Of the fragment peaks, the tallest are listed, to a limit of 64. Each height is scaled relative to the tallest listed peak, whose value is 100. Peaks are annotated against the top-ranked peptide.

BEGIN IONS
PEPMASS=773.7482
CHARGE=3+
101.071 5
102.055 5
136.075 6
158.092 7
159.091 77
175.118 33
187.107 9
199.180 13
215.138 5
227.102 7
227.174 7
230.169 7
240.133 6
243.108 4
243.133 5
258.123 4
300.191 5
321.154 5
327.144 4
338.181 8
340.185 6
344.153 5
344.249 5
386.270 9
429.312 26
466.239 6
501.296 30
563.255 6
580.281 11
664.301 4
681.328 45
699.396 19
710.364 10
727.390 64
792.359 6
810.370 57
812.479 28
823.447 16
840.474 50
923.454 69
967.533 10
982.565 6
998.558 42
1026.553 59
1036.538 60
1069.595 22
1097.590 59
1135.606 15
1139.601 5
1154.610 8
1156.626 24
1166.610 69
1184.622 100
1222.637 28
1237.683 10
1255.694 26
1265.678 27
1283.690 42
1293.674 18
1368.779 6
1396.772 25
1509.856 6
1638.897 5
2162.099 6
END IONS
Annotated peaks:
y1 +R 175.118
y2 +Y 338.181
y3 +Q 466.239
y4 +N 580.281
y5 +T 681.328
y6 +E 810.370
y7 +L 923.454
y8 +L 1036.538
y9 +V 1135.606
y10 +S 1222.637
y11 +A 1293.674
b1 +[TMT6plex]-R 386.270
b2 +D 501.296
b4 +PE 727.390
b5 +L 840.474
b6 +W 1026.553
b7 +A 1097.590
b8 +S 1184.622
b9 +V 1283.690
b10 +L 1396.772
b11 +L 1509.856
b12 +E 1638.897
y1-NH3 158.092
y2-NH3 321.154
y4-NH3 563.255
y5-NH3 664.301
y6-H2O 792.359
b4-NH3 710.364
b5-NH3 823.447
b8-H2O 1166.610
b9-H2O 1265.678
a4 699.396
a5 812.479
a6 998.558
a7 1069.595
a8 1156.626
a9 1255.694
a10 1368.779
SV internal 187.107
LL-CO internal 199.180
EL-CO internal 215.138
PE internal 227.102
LL internal 227.174
NQ internal 243.108
EL internal 243.133
WA internal 258.123
SVL internal 300.191
PEL internal 340.185
TNQ internal 344.153
imm Q 101.071
imm E 102.055
imm Y 136.075
imm W 159.091
tag ion 230.169
Peptide: [TMT6plex]-RDPELWASVLLETNQYR, probability 0.99
Elemental formula: C101[13C]4H164N27[15N]O31; Precursor error: +0.3 ppm; Explained intensity: 94%; Backbone bonds with an ion: 15 of 16; Protein match: Clathrin heavy chain (NEMVEDRAFT_v1g163153, A7RVC0); Position in protein: 952-968; Protein's organism: Nematostella vectensis; Measured neutral mass: 2318.223 Da; Stretches of unproven order: P3-E4

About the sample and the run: The origin of the sample is Nematostella vectensis. Conditions of this sample: material: decellularized mesoglea (extracellular matrix). Peptides were produced with trypsin as the protease. These spectra were measured on Q Exactive.